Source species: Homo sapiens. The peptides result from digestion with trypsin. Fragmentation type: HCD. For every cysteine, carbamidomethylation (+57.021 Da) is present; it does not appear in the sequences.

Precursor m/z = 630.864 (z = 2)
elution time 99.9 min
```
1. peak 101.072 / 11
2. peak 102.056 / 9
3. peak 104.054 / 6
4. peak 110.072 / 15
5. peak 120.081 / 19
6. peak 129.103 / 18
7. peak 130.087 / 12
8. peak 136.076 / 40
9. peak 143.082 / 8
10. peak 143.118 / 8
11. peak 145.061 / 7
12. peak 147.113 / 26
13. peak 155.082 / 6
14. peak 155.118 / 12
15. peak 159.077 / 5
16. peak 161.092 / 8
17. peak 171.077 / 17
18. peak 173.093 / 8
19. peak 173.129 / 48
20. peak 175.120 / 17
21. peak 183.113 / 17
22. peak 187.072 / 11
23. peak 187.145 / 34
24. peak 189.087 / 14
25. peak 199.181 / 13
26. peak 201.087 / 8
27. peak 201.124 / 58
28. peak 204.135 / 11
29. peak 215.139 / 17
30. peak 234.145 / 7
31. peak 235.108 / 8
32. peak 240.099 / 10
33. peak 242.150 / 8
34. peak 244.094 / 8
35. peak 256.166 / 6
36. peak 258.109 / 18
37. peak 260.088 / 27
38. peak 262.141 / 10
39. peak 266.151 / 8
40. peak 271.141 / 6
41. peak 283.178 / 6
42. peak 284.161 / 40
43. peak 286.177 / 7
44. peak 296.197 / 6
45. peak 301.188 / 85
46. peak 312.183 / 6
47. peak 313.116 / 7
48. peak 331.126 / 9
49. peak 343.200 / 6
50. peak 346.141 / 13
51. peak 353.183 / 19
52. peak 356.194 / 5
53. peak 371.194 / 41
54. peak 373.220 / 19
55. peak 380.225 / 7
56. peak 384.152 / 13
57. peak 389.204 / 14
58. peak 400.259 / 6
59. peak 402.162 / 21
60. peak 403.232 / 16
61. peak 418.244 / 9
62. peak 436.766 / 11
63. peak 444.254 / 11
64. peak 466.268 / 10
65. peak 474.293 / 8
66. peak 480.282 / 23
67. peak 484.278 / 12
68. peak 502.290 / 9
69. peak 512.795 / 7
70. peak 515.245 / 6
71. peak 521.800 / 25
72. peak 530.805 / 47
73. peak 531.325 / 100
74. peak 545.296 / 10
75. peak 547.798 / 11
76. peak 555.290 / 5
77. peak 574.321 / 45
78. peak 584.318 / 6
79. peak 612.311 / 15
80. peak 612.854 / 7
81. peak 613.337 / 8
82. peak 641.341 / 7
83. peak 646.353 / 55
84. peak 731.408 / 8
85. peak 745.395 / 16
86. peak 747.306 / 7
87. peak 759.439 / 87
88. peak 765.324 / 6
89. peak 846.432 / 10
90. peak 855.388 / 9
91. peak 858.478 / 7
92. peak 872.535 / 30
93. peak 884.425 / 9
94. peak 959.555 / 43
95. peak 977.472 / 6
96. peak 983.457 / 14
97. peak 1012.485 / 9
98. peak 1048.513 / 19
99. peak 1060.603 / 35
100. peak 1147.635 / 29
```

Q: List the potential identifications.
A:
1. ISTSILDLRDK [0.99]

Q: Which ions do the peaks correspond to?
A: y1-H2O+ (129.103) | y1-NH3+ (130.087) | y1+ (147.113) | int. ST-CO (161.092) | int. ST-H2O (171.077) | a2+ (173.129) | b2-H2O+ (183.113) | int. ST (189.087) | b2+ (201.124) | y2+ (262.141) | b3-H2O+ (284.161) | b4-H2O+ (371.194) | y6++ (380.225) | b4+ (389.204) | y3+ (418.244) | y7++ (436.766) | a5+ (474.293) | y8++ (480.282) | b5-H2O+ (484.278) | b5+ (502.290) | y9-H2O++ (521.800) | y9++ (530.805) | y4+ (531.325) | y10++ (574.321) | y5+ (646.353) | y6+ (759.439) | y8+ (959.555) | y9+ (1060.603) | y10+ (1147.635)

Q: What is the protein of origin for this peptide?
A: Calcium-activated chloride channel regulator 1 (CLCA1, A8K7I4), residues 792 to 802.

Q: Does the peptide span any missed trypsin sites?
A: Cleavage was missed after R9, for a total of 1.

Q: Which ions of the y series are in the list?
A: y1, y2, y3, y4, y5, y6, y7, y8, y9 and y10.

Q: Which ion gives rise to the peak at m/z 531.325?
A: The signal at m/z 531.325 corresponds to y4+, namely the last 4 residues (LRDK), charge 1+.